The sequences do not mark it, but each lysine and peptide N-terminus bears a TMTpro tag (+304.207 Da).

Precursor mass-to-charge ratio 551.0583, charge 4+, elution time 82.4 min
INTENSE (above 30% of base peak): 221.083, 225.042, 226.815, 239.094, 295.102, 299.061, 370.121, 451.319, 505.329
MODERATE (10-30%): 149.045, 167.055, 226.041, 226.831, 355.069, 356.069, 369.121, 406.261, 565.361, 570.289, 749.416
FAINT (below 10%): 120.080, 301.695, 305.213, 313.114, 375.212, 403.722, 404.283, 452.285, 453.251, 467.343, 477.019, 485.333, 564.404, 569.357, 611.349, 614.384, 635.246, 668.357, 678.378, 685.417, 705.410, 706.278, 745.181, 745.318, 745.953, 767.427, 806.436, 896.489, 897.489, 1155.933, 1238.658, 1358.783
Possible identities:
  TVPM[+15.9949]FNEALAELNK	90%
Modifications: oxidation on M4
Calculated monoisotopic mass: 2200.2059 Da
Error: -0.8 ppm
Matched intensity: 24%
Bonds covered: 6 of 13
Precursor neutral mass: 2200.204 Da
Assignments: b2 (505.329), y1 (451.319), y2 (565.361), b4 (749.416), b1 (406.261), tag ion (305.213), immonium F (120.080), b5 isotope (897.489), int PM[+15.9949]FNE (635.246), b5 (896.489), b4-CH4SO (685.417)

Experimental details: Proteolysis: trypsin. MS used: Orbitrap Fusion Lumos.